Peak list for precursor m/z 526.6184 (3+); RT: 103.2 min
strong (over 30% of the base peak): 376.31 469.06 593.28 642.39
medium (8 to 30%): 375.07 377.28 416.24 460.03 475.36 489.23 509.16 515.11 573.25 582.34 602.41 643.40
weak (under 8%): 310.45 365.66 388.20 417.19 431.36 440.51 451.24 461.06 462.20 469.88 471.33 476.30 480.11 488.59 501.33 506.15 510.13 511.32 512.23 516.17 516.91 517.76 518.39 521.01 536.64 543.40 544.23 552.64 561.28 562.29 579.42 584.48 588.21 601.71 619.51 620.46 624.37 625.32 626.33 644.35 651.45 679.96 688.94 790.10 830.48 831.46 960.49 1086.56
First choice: SDNVLLGMEGSVK[+229.1629]
Reliability: 0.99
Chemical formula: C64[13C]4H117N16[15N]O23S | Calculated monoisotopic mass: 1576.8333 Da | Error: +0.0 ppm | Protein's organism: Homo sapiens | Precursor neutral mass: 1576.833 Da | Residues the ladder does not order: S1-V4, G7-M8
Marked peaks:
m/z 375.07: y5(2+)
m/z 376.31: y1
m/z 377.28: y1+i
m/z 416.24: b4
m/z 417.19: b4+i
m/z 460.03: y7-H2O(2+)
m/z 469.06: y7(2+)
m/z 475.36: y2
m/z 501.33: a5
m/z 509.16: b10(2+)
m/z 512.23: b5-NH3
m/z 582.34: y9(2+)
m/z 593.28: b12-H2O(2+)
m/z 619.51: y4
m/z 625.32: b6-NH3
m/z 626.33: b6-NH3+i
m/z 642.39: b6
m/z 830.48: b8

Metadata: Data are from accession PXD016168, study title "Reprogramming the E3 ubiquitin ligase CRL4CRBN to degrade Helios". The specimen is from Homo sapiens. Sample details: run type: fraction series; strain: Jurkat; material: cells; health: T-cell acute lymphoblastic leukemia cell line; time: 4 hours; tmt channels: vehicle (DMSO) x3, ALV1 1 µM, ALV2 1 µM; fraction: 17. The proteins were cleaved with trypsin. Acquisition: CID on Orbitrap Fusion Lumos. Fragments were measured at unit resolution, so match them within 0.5 m/z.